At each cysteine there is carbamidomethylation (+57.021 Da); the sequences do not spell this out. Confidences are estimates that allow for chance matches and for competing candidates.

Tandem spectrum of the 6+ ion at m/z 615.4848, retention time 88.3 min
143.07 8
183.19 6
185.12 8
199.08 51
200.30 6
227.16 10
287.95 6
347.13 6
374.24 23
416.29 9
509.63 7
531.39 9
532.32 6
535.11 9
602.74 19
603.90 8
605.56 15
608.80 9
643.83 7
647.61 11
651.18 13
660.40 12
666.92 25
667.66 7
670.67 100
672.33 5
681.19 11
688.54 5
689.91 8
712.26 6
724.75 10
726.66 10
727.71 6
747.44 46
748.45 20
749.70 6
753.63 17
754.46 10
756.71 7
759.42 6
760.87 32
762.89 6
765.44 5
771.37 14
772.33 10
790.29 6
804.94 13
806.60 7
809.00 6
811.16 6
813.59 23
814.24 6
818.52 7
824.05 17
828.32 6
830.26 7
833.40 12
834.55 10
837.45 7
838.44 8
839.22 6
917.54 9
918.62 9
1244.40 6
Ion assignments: 199.08 -> a2, 747.44 -> y6, 760.87 -> y20+++, 813.59 -> b14++, 374.24 -> y6++, 748.45 -> y6 isotope, 602.74 -> y16+++, 660.40 -> y5, 227.16 -> b2, 531.39 -> y4, 416.29 -> y3, 917.54 -> y8, 838.44 -> b21+++ or y22+++, 688.54 -> y18+++
Best candidate: LLDPPLHEFLPHTDEEIREVMSATGISEDKIR (confidence 0.90)
Molecular formula: C162H259N43O53S
Theoretical neutral mass: 3686.8614 Da
Matched intensity: 35%
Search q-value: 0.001
Order not fixed by the main ion series: D3-H12, T13-D14, I17-T24, G25-I26, K30-R32

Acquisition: The analysed material came from Methylorubrum extorquens PA1. Sample details: strain: PA1; material: bacterial cells. Cleaved with trypsin. Mass spectrometer Orbitrap Fusion, fragmentation HCD. Fragment m/z values are accurate only to about 0.5.